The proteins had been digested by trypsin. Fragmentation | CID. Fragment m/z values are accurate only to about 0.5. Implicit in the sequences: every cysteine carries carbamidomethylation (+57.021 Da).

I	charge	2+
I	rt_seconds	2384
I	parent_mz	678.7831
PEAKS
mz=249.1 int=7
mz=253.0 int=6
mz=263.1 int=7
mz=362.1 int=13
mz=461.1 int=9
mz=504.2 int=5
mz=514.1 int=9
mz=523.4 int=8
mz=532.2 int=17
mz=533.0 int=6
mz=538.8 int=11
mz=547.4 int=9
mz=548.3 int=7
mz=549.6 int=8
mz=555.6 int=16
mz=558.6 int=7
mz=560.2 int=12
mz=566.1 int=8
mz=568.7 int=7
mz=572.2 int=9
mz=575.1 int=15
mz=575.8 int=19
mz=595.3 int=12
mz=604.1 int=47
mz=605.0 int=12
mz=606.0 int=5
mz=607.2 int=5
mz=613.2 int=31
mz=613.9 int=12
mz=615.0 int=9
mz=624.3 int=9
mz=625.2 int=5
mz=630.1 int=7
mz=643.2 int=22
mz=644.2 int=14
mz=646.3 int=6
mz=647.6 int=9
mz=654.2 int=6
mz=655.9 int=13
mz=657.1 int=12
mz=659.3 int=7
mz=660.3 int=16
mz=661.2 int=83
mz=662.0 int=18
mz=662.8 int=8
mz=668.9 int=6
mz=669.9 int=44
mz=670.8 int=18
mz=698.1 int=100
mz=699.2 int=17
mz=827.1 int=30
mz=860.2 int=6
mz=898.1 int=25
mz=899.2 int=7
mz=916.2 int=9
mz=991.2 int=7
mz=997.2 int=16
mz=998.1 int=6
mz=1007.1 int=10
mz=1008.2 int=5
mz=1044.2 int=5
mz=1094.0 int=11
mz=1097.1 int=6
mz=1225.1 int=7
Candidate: unassigned
Observed mass: 1355.552 Da